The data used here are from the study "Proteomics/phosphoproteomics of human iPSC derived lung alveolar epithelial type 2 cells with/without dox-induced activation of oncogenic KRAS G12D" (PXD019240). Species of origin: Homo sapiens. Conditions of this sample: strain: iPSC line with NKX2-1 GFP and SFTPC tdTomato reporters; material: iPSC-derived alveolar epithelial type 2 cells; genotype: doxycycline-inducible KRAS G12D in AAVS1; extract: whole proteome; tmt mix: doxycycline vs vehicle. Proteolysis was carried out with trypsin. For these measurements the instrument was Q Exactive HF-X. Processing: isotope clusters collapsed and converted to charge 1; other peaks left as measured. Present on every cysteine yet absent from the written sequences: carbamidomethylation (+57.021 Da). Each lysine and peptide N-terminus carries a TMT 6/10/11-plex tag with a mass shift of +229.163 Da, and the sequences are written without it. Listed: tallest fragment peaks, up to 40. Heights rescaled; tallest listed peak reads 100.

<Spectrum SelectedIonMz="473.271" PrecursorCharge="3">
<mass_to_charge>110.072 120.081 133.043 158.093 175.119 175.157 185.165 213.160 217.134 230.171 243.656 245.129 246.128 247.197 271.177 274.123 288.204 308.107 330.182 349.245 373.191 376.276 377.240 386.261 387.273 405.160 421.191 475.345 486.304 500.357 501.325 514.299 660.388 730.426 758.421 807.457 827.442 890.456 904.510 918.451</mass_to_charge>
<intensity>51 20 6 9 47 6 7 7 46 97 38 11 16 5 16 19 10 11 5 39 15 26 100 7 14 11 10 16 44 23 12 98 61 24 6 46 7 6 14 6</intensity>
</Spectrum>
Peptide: FHPFCLVLR (almost certain, 99%)
PTMs: only the fixed ones
Backbone bonds with an ion: 8 of 8
Stretches of unproven order: none
Assigned peaks: 110.072 = Imm-H; 120.081 = Imm-F; 133.043 = Imm-C(cam); 158.093 = y1-NH3; 175.119 = y1; 185.165 = LV-CO internal; 213.160 = LV internal; 217.134 = PF-CO internal; 230.171 = whole tag; 245.129 = PF internal; 246.128 = CL-CO internal; 271.177 = y2-NH3; 274.123 = CL internal; 288.204 = y2; 308.107 = FC internal; 349.245 = a1; 373.191 = CLV internal; 377.240 = b1; 387.273 = y3; 405.160 = PFC internal; 421.191 = FCL internal; 486.304 = a2; 500.357 = y4; 514.299 = b2; 660.388 = y5; 730.426 = a4; 758.421 = b4; 807.457 = y6; 890.456 = a5; 904.510 = y7; 918.451 = b5